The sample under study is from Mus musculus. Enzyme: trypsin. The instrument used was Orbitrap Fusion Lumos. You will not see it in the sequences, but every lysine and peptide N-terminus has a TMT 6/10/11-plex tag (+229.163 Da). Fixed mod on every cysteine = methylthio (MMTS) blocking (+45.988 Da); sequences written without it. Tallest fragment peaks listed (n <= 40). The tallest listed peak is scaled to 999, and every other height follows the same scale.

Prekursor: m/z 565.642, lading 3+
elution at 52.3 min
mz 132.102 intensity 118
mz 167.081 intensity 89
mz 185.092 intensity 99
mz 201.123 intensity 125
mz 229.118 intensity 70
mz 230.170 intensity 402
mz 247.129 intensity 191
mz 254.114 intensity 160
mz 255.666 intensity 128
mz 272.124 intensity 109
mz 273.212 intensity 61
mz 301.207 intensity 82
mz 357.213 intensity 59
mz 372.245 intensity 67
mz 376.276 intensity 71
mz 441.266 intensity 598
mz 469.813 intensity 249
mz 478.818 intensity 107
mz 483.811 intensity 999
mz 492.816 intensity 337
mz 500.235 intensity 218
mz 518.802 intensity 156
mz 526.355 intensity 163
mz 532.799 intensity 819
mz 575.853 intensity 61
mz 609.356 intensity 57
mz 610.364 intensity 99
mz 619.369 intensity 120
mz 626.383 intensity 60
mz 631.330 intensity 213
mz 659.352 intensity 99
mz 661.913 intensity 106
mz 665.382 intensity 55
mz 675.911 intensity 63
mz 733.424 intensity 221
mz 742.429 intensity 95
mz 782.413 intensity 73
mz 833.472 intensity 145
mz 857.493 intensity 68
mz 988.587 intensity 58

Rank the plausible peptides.
AAS[Phospho]PAKPSSLDL
ID confidence: confident, 99%
Runners-up: none

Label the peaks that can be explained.
* 132.102 = y1
* 167.081 = int(PS-H2O)
* 185.092 = int(PS)
* 201.123 = int(SL)
* 229.118 = y2-H2O
* 230.170 = cleaved tag
* 247.129 = y2
* 254.114 = int(PSS-H2O)
* 272.124 = int(PSS)
* 273.212 = a1
* 301.207 = b1
* 372.245 = b2
* 441.266 = b3-H3PO4
* 483.811 = b6-H3PO4²⁺
* 500.235 = int(PSSLD)
* 526.355 = int(PAK)
* 532.799 = b6²⁺
* 575.853 = b8-H3PO4²⁺
* 609.356 = b5-H3PO4
* 619.369 = b9-H3PO4²⁺
* 631.330 = y6
* 659.352 = b9-H2O²⁺
* 675.911 = b10-H3PO4²⁺
* 733.424 = b11-H3PO4²⁺
* 782.413 = b11²⁺
* 988.587 = y7

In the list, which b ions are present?
b1, b2, b6 and b11.

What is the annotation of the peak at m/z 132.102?
Peak m/z 132.102 -> y1: the last residue (L), charge 1+.

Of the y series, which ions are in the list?
y1, y2, y6 and y7.